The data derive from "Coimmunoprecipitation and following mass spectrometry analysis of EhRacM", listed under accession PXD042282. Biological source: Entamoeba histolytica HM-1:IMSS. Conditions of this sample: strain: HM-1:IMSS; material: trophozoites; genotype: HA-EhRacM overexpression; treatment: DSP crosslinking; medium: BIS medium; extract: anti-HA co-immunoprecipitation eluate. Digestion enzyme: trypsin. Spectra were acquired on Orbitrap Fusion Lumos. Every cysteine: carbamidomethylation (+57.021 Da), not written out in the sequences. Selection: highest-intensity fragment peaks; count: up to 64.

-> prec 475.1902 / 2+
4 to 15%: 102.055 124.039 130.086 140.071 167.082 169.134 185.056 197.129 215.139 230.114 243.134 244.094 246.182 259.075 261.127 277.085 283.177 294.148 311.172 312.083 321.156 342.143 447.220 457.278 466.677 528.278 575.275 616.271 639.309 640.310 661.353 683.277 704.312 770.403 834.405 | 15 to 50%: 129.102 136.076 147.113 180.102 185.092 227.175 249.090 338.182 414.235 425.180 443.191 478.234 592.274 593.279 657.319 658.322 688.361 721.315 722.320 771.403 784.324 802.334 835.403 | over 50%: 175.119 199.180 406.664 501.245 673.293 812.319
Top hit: M(ox)EGDYYR (confidence 99%)
Elemental formula: C40H56N10O15S
Mass error: +1.2 ppm
Bond coverage: 6 of 6
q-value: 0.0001
Order not shown by the fragments: none
Fragment annotation: 102.055 imm. E; 136.076 imm. Y; 175.119 y1; 249.090 a2; 259.075 b2-H2O; 277.085 b2; 321.156 y2-NH3; 338.182 y2; 443.191 precursor-CH4SO²⁺; 466.677 precursor-NH3²⁺; 501.245 y3; 616.271 y4; 673.293 y5; 784.324 y6-H2O; 802.334 y6
Another precursor seems to contribute: ILENPSM(ox)K [z=2] - 147.113 y1; 227.175 b2; 294.148 y2; 478.234 y4; 592.274 y5; 721.315 y6; 834.405 y7